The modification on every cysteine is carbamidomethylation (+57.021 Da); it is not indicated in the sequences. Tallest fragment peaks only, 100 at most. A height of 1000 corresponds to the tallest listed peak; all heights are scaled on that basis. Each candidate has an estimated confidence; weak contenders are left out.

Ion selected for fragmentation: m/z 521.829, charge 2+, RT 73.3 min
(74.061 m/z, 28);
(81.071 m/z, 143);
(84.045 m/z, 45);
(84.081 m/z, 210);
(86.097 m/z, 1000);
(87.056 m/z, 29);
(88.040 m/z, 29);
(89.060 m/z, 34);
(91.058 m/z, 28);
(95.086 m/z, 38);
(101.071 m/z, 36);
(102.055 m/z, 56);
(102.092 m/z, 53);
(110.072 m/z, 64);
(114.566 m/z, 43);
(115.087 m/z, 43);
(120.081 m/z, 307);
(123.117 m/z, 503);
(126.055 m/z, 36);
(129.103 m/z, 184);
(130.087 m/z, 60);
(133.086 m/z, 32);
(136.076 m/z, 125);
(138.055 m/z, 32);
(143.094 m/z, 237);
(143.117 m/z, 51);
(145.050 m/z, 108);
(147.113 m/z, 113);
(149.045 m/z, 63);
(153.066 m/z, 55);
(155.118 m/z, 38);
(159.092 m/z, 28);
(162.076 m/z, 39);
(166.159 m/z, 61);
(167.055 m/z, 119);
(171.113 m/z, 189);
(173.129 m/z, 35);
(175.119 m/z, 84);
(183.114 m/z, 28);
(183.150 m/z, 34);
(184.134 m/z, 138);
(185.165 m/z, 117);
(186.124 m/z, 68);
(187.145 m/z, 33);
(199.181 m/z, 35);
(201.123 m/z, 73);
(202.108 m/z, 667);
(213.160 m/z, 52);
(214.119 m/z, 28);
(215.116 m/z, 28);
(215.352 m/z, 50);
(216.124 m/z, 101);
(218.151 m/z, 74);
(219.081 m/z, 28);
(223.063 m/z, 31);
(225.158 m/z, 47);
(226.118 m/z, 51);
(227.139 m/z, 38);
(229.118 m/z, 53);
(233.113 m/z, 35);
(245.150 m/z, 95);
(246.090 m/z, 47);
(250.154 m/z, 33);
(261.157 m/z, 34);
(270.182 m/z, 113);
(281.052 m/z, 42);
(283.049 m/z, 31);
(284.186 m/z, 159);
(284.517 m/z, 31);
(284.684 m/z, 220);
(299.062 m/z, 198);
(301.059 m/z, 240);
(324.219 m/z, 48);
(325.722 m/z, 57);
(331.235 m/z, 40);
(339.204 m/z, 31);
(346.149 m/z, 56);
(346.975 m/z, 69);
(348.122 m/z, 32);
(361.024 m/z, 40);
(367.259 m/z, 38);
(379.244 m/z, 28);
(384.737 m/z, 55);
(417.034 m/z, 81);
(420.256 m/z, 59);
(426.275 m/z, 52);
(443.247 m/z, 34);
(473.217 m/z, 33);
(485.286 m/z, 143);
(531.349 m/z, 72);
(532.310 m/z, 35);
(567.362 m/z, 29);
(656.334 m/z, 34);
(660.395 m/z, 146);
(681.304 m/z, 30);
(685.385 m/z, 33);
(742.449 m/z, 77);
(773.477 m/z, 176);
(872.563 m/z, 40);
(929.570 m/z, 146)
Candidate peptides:
- IGVIESLLAK [almost certain]
Calculated mass: 1041.6434 Da
Explained intensity: 30%
Bonds covered: 8 of 9
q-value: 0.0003
Protein: Phosphoglycerate kinase (Esi_0151_0005, D8LFP9)
Protein positions: 250-259
Protein's organism: Ectocarpus siliculosus
Precursor neutral mass: 1041.643 Da
Residues whose order the peaks leave open: S6-L7
Assignments: 84.045 is immonium E-18, 84.081 is immonium K-17, 86.097 is immonium L/I, 102.055 is immonium E, 129.103 is y1-18, 130.087 is y1-17, 143.117 is a2, 147.113 is y1, 171.113 is b2, 201.123 is y2-17, 218.151 is y2, 270.182 is b3, 331.235 is y3, 531.349 is y5, 660.395 is y6, 773.477 is y7, 929.570 is y9

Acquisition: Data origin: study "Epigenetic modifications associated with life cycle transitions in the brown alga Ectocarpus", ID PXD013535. The material is from Ectocarpus siliculosus. Experimental condition: strain: Ec32; material: histones from isolated nuclei; extract: acid-extracted histones, SDS-PAGE gel band, protease digest. Digestion was done with trypsin. Precursors were fragmented using HCD; instrument: Q Exactive HF-X.